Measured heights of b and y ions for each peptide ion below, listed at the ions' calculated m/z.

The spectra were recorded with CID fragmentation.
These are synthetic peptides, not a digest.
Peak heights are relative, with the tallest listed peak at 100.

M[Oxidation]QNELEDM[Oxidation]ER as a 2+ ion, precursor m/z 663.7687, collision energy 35
> 276.101 <18> b2
> 304.162 <8> y2
> 390.144 <10> b3
> 404.679 <1> y6(2+)
> 451.197 <21> y3
> 519.187 <29> b4
> 526.222 <1> y8(2+)
> 566.224 <56> y4
> 590.251 <2> y9(2+)
> 632.271 <100> b5
> 695.266 <60> y5
> 761.313 <15> b6
> 808.351 <52> y6
> 876.340 <9> b7
> 937.393 <28> y7
> 1023.376 <3> b8
> 1051.436 <52> y8
> 1152.418 <4> b9
> 1179.495 <2> y9

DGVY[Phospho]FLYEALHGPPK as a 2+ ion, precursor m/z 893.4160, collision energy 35
> 272.124 <9> b3
> 341.218 <19> y3
> 360.214 <6> y7(2+)
> 398.240 <46> y4
> 424.735 <3> y8(2+)
> 506.267 <7> y9(2+)
> 515.154 <15> b4
> 535.299 <29> y5
> 562.809 <8> y10(2+)
> 648.383 <18> y6
> 662.222 <16> b5
> 694.800 <6> b11(2+)
> 719.420 <55> y7
> 723.310 <16> b12(2+)
> 757.858 <75> y12(2+)
> 771.837 <36> b13(2+)
> 775.306 <17> b6
> 807.392 <26> y13(2+)
> 820.363 <61> b14(2+)
> 835.903 <89> y14(2+)
> 848.462 <100> y8
> 938.370 <22> b7
> 1011.526 <69> y9
> 1067.412 <31> b8
> 1124.610 <41> y10
> 1138.449 <13> b9
> 1251.533 <24> b10
> 1271.678 <43> y11
> 1388.592 <37> b11
> 1445.614 <34> b12
> 1542.667 <27> b13
> 1613.776 <4> y13
> 1639.719 <2> b14

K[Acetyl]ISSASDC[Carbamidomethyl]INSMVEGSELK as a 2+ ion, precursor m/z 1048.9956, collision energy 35
> 371.229 <11> b3
> 389.239 <10> y3
> 458.261 <5> b4
> 476.271 <7> y4
> 502.740 <4> b9(2+)
> 529.298 <9> b5
> 533.293 <29> y5
> 547.263 <3> y10(2+)
> 559.761 <4> b10(2+)
> 603.277 <1> b11(2+)
> 616.330 <5> b6
> 662.336 <74> y6
> 668.797 <5> b12(2+)
> 718.331 <6> b13(2+)
> 731.357 <14> b7
> 741.334 <3> y13(2+)
> 761.404 <45> y7
> 782.853 <2> b14(2+)
> 784.850 <8> y14(2+)
> 811.363 <2> b15(2+)
> 820.369 <6> y15(2+)
> 854.879 <7> b16(2+)
> 863.885 <3> y16(2+)
> 891.388 <11> b8
> 892.444 <100> y8
> 907.401 <33> y17(2+)
> 919.401 <4> b17(2+)
> 963.943 <15> y18(2+)
> 975.943 <7> b18(2+)
> 979.477 <30> y9
> 1004.472 <59> b9
> 1093.519 <74> y10
> 1118.515 <21> b10
> 1205.547 <13> b11
> 1206.604 <21> y11
> 1336.587 <14> b12
> 1366.634 <48> y12
> 1435.656 <30> b13
> 1481.661 <23> y13
> 1564.698 <19> b14
> 1568.693 <58> y14
> 1621.720 <5> b15
> 1639.730 <16> y15
> 1708.752 <13> b16
> 1726.762 <18> y16
> 1813.794 <42> y17
> 1837.794 <5> b17
> 1950.878 <5> b18